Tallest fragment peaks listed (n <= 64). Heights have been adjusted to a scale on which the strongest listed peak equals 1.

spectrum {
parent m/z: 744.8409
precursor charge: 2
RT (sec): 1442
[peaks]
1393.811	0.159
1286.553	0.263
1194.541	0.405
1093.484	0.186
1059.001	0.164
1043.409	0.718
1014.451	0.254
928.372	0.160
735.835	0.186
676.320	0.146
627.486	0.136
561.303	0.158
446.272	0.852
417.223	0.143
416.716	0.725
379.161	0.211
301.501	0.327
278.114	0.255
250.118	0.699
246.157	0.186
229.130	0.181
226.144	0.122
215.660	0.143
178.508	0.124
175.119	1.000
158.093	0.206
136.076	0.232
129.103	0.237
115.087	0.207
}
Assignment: [Carbamidomethyl]-GYTYDRDDVTAR
Certainty: likely
Measured neutral mass: 1487.667 Da
Labelled peaks: 136.076 Y immonium, 158.093 y1-NH3, 175.119 y1, 229.130 y2-NH3, 246.157 y2, 250.118 a2, 278.114 b2, 379.161 b3, 416.716 y7++, 446.272 y4, 561.303 y5, 676.320 y6, 735.835 parent-H2O++, 928.372 b7, 1043.409 b8, 1093.484 y9-NH3, 1194.541 y10-NH3

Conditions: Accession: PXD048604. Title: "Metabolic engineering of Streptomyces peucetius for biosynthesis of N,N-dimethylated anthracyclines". The biological source of the sample is Streptomyces peucetius subsp. caesius. The industrial Streptomyces peucetius strain G001 was engineered with aclarubicin and rhodomycin pathway genes and a dnrS deletion to produce N,N-dimethylated anthracyclines. Label-free quantitative proteomics of the engineered strain MAG304, grown in E1 medium and harvested after 2, 3 or 4 days, was used to check whether the P450 DoxA is abundant enough. Proteins were cut into peptides with trypsin. Measured on Q Exactive HF (HCD).